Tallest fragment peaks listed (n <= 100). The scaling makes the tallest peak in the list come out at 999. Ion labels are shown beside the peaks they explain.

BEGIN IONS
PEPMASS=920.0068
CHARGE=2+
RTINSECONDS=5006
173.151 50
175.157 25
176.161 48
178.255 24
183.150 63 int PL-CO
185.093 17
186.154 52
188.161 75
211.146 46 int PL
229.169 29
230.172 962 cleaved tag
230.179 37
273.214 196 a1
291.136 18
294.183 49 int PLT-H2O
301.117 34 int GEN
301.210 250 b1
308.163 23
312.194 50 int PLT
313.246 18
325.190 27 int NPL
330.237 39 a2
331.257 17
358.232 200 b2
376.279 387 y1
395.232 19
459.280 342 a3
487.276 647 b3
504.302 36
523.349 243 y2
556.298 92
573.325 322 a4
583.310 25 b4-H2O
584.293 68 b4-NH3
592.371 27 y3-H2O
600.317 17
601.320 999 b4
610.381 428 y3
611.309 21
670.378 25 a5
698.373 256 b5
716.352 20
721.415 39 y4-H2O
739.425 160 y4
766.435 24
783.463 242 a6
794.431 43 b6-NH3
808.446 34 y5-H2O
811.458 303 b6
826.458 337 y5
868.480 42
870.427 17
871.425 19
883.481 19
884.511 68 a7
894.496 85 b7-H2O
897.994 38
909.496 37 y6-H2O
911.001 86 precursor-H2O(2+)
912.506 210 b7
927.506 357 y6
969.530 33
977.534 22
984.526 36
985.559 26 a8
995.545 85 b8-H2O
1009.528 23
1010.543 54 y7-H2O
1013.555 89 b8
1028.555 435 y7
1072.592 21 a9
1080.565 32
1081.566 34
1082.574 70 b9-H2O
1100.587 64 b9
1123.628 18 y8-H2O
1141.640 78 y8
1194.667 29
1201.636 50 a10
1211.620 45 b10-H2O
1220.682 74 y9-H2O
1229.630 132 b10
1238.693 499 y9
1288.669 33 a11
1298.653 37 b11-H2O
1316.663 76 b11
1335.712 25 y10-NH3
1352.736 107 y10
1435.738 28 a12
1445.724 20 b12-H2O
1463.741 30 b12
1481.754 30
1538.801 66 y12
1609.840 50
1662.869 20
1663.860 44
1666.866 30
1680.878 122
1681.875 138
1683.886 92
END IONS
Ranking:
1) [+229.1629]-AGENPLTTSESFK[+229.1629] (almost certain)
Mods: a TMT 6/10/11-plex tag on the N-terminus and a TMT 6/10/11-plex tag on K13 | Calculated mass: 1837.9827 Da | Precursor error: +8.9 ppm | Intensity explained: 87% | Cleavages seen: 12 of 12 | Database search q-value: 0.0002 | Source protein: Leucine--tRNA ligase (leuS, B8FUR3) | Residues: 468-480 | Organism: Desulfitobacterium hafniense | Observed mass: 1837.999 Da

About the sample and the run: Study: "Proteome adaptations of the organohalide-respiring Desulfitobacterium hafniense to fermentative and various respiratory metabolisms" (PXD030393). Derived from Desulfitobacterium hafniense DCB-2. Conditions of this sample: strain: DCB-2; material: cells; extract: OFF-Gel peptide fraction; fraction: 02. The proteins were cleaved with trypsin. How were the spectra acquired? On Orbitrap Fusion Lumos, using HCD.